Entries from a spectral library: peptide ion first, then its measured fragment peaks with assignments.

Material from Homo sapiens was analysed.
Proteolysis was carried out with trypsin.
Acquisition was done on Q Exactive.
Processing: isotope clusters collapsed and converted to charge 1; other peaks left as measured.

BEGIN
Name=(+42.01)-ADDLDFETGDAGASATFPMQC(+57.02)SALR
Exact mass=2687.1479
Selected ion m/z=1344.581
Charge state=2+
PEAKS
	101.032 [2]
	120.081 [3] = immonium F
	132.241 [2]
	175.119 [10] = y1
	213.912 [2]
	223.198 [2]
	229.082 [3] = b2
	231.061 [11] = internal-DD
	246.182 [2]
	277.116 [3] = internal-FE
	311.139 [2]
	344.108 [21] = b3
	344.146 [7] = internal-DDL
	357.156 [3] = internal-PMQ
	359.242 [2] = y3
	429.199 [7] = a4
	441.162 [3]
	446.274 [3] = y4
	457.193 [38] = b4
	459.169 [16] = internal-DDLD
	554.213 [4] = b5-H2O
	572.219 [34] = b5
	590.622 [2]
	606.306 [8] = y5
	693.298 [2]
	719.284 [12] = b6
	729.055 [2]
	734.360 [8] = y6
	781.272 [2]
	848.325 [7] = b7
	902.410 [2]
	931.370 [2] = b8-H2O
	949.378 [4] = b8
	962.455 [100] = y8
	964.447 [4]
	1109.522 [19] = y9
	1210.575 [17] = y10
	1211.552 [6]
	1281.594 [15] = y11
	1368.651 [15] = y12
	1369.631 [10]
	1439.654 [3] = y13
	1440.686 [3]
	1496.655 [8]
	1497.682 [10]
	1567.713 [6] = y15
	1740.781 [3]
	1840.819 [4] = y18
END
Estimated confidence: firm, 99%